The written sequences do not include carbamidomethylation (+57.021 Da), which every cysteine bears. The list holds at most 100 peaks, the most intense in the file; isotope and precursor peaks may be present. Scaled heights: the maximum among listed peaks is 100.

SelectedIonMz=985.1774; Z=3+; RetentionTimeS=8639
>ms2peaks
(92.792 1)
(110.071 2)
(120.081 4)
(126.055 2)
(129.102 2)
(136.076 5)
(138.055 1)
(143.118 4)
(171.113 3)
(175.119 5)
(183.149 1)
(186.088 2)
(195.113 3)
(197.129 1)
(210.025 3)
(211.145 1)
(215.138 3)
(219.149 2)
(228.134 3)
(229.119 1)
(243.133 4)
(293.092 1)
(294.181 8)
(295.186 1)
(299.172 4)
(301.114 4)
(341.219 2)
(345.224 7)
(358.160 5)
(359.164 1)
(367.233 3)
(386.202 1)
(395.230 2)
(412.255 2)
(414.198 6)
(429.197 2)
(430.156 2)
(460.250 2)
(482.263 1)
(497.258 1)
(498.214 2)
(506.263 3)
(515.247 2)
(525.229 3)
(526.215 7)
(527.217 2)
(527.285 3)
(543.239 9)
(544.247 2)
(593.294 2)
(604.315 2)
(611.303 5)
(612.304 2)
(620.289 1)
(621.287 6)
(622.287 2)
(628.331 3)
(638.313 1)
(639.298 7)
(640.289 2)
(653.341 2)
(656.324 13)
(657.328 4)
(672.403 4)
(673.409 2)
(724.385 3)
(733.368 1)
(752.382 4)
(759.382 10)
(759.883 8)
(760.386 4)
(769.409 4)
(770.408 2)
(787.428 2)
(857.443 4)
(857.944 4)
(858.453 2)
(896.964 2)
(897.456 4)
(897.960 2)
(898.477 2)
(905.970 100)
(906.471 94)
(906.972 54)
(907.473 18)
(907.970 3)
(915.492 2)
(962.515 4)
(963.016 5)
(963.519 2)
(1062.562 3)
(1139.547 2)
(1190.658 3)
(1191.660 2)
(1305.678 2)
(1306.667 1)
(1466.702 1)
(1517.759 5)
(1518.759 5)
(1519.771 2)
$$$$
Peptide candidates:
1) AFRIEDANLIPPVPDDKFQDLVDAVR, 0.90
Precursor error: -8.2 ppm; Backbone bonds with an ion: 13 of 25; Source protein: Thrombospondin-1 (THBS1, P07996); Position in protein: 58-83; Observed mass: 2952.510 Da; Order not fixed by the main ion series: A1-L9, P12-V13, P14-D15, L21-V22, A24-V25
Assigned peaks: y1 175.119, y3 345.224, y4 460.250, y6 672.403, y7 787.428, y8 915.492, y9 1062.562, y10 1190.658, y11 1305.678, y11++ 653.341, y13 1517.759, y13++ 759.382, y15++ 857.443, y16++ 905.970, y17++ 962.515, y7-H2O 769.409, y16-H2O++ 896.964, y16-NH3++ 897.456, int AV-CO 143.118, int AV 171.113, int IP-CO 183.149, int AN 186.088, int PP 195.113, int PV 197.129, int IP 211.145, int IE-CO 215.138, int NL 228.134, int DL 229.119, int IE 243.133, int PPV 294.181, int ANL 299.172, int DAN 301.114, int NLI 341.219, int IED 358.160, int ANLI 412.255, int DANL 414.198, int IEDA 429.197, int EDAN 430.156, int PPVPD 506.263, int PPVPDD 621.287, imm F 120.081, int PPV iso1 295.186, int IED iso1 359.164, int PPVPDD iso1 622.287, y6 iso1 673.409, y13++ iso1 759.883, y13++ iso2 760.386, y7-H2O iso1 770.408, y15++ iso1 857.944, y15++ iso2 858.453, y16-NH3++ iso1 897.960, y16++ iso1 906.471, y16++ iso2 906.972, y16++ iso3 907.473, y17++ iso1 963.016, y17++ iso2 963.519, y10 iso1 1191.660, y13 iso1 1518.759, y13 iso2 1519.771

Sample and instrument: The material is from Homo sapiens. These are HCD spectra.